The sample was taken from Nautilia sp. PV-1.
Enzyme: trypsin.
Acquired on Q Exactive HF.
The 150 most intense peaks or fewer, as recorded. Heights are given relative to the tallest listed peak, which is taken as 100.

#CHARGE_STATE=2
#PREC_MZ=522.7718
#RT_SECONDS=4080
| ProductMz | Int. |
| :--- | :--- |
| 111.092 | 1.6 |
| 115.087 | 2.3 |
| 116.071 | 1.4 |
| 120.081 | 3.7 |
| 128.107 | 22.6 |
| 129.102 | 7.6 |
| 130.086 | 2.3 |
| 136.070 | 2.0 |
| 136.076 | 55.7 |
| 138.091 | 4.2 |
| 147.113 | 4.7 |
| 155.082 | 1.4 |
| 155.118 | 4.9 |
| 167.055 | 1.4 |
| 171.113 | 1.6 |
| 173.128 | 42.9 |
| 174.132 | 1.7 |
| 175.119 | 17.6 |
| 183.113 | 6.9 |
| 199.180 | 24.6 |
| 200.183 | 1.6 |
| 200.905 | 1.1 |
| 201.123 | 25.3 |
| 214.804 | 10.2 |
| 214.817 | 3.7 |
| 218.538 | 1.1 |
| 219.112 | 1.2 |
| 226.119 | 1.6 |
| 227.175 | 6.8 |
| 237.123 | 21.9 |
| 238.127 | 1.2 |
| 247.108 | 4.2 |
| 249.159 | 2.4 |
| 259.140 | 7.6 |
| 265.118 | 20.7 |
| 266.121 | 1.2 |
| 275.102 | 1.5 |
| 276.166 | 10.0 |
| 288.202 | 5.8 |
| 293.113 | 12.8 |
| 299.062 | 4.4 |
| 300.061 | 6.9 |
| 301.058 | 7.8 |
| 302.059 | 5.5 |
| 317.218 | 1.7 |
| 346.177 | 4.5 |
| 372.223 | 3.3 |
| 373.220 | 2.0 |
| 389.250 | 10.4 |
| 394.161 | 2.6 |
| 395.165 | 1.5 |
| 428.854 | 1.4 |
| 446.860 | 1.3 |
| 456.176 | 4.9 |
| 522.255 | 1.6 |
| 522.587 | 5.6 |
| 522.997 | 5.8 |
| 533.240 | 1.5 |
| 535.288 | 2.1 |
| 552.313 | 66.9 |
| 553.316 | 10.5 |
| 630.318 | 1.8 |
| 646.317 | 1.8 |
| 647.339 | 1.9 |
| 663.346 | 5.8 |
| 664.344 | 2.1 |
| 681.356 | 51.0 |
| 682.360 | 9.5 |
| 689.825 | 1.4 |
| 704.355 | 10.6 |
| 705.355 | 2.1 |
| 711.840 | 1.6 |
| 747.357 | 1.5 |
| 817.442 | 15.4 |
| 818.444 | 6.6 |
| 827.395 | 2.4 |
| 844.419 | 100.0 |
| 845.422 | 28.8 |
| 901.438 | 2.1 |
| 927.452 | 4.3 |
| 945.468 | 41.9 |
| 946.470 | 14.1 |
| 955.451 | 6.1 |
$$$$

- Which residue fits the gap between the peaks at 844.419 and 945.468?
  That is a gap of 101.049, so it matches threonine (T) (residue mass 101.048).

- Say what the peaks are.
  175.119 y1 +R, 276.166 y2 +T, 389.250 y3 +L, 552.313 y4 +Y, 681.356 y5 +E, 844.419 y6 +Y, 945.468 y7 +T, 201.123 b2 +VT, 259.140 y2-NH3, 372.223 y3-NH3, 535.288 y4-NH3, 663.346 y5-H2O, 827.395 y6-NH3, 927.452 y7-H2O, 183.113 b2-H2O, 346.177 b3-H2O, 173.128 a2, 237.123 int. TY-CO, 247.108 int. TY-H2O, 265.118 int. TY, 275.102 int. YE-H2O, 293.113 int. YE, 394.161 int. TYE, 456.176 int. YEY, 136.076 imm(Y), 174.132 a2 13C, 238.127 int. TY-CO 13C, 266.121 int. TY 13C, 395.165 int. TYE 13C, 553.316 y4 13C, 664.344 y5-H2O 13C, 682.360 y5 13C, 845.422 y6 13C, 946.470 y7 13C

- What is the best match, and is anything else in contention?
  {"VTYEYLTR": "99%"}

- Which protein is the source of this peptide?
  DNA gyrase subunit B (gyrB, B9L737, Nautilia profundicola), residues 350 to 357.

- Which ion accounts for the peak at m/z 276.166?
  m/z 276.166 is identified as y2, representing the last 2 residues (TR), charge 1+.

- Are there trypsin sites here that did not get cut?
  It has none.

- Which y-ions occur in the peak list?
  y1, y2, y3, y4, y5, y6 and y7.